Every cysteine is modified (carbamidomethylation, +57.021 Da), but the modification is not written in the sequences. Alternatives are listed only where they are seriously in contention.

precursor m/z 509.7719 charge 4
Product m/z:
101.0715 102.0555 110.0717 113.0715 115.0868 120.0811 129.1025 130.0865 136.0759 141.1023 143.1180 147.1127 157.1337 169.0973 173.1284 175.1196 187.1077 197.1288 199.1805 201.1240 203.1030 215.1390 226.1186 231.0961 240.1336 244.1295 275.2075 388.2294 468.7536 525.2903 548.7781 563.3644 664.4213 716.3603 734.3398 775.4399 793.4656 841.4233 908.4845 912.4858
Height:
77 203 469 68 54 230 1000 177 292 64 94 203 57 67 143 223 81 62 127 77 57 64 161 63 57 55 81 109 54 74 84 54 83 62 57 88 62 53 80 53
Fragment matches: Imm-Q = 101.0715 | Imm-E = 102.0555 | Imm-F = 120.0811 | y1-18 = 129.1025 | y1-17 = 130.0865 | y1 = 147.1127 | y6-18^2+ = 388.2294 | y4 = 563.3644 | y5 = 664.4213 | y6-18 = 775.4399 | y6 = 793.4656 | y7 = 908.4845
Best match: IKDKQGDITEDETIRFK
Confidence in the match: highly likely
Modifications: none; Cleavages seen: 5 of 16; Order not shown by the fragments: I1-E10, I14-F16

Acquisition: The sample was obtained from Homo sapiens. Sample conditions: material: peripheral blood mononuclear cells; treatment: inflammatory stimulation plus dexamethasone; extract: cytoplasmic proteins. enzyme=trypsin. Spectra were acquired by HCD fragmentation.